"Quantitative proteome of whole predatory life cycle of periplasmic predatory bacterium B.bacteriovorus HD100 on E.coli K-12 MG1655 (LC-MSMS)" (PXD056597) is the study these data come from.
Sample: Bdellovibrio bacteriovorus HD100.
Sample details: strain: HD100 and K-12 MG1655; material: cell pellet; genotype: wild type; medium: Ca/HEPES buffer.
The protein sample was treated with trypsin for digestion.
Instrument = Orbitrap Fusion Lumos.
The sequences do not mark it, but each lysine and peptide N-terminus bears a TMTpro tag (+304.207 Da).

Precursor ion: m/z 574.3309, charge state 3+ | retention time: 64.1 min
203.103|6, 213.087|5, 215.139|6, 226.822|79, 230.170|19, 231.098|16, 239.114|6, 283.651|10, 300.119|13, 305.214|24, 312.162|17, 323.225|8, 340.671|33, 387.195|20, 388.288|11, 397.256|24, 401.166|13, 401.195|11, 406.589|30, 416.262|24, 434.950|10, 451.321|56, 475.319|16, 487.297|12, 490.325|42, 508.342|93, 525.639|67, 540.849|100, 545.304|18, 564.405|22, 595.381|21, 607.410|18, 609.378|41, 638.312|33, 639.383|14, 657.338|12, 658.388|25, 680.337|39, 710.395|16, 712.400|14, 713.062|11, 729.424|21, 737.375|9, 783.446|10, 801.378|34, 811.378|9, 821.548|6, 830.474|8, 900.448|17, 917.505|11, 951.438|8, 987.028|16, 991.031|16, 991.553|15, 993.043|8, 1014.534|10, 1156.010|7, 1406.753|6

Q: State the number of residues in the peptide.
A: Length: 10 residues.

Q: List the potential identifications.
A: EM(ox)GYVLTVGK
Certainty: 99%
Close rivals: nothing close

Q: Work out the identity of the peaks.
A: 451.32: y1; 508.34: y2; 607.41: y3; 821.55: y5; 638.31: b3; 801.38: b4; 900.45: b5; 737.38: b4-CH4SO; 305.21: whole tag